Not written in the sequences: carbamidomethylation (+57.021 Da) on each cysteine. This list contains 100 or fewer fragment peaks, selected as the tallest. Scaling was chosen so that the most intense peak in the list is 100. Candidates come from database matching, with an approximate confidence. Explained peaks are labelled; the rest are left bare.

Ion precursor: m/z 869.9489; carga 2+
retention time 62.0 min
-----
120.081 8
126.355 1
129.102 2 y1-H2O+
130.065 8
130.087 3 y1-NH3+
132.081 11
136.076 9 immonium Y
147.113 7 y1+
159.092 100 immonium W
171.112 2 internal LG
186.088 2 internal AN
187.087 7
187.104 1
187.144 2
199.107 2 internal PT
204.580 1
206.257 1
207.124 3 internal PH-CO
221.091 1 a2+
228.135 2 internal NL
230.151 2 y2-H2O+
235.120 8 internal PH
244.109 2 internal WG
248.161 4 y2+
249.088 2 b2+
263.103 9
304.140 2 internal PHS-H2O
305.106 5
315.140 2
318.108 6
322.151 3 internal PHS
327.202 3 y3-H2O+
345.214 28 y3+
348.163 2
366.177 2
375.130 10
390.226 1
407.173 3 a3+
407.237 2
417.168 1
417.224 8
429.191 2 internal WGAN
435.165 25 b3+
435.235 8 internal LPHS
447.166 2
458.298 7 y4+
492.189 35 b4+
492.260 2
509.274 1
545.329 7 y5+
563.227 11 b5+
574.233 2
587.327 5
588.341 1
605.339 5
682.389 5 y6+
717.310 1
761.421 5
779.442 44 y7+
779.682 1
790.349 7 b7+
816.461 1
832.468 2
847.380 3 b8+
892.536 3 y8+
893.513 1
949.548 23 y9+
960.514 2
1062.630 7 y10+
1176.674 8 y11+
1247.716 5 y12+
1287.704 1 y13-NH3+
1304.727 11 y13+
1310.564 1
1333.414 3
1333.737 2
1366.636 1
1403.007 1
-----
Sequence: [+27.9949]-GYWGANLGLPHSLPTK 0.90
Intensity explained: 76%; Bonds covered: 14 of 15; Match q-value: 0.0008; Protein match: Small ribosomal subunit protein uS5 (SMACR_07419, A0A8S8ZMB3); Residues: 152-167; Observed mass: 1737.883 Da

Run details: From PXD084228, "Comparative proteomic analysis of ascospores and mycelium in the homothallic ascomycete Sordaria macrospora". This one is from Sordaria macrospora. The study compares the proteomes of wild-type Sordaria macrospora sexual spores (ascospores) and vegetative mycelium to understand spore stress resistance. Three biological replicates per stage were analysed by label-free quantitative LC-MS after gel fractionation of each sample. Experimental condition: genotype: wild type; medium: SWG medium. Digestion: trypsin. The peptide ions were fragmented by HCD; the mass spectrometer was Q Exactive HF.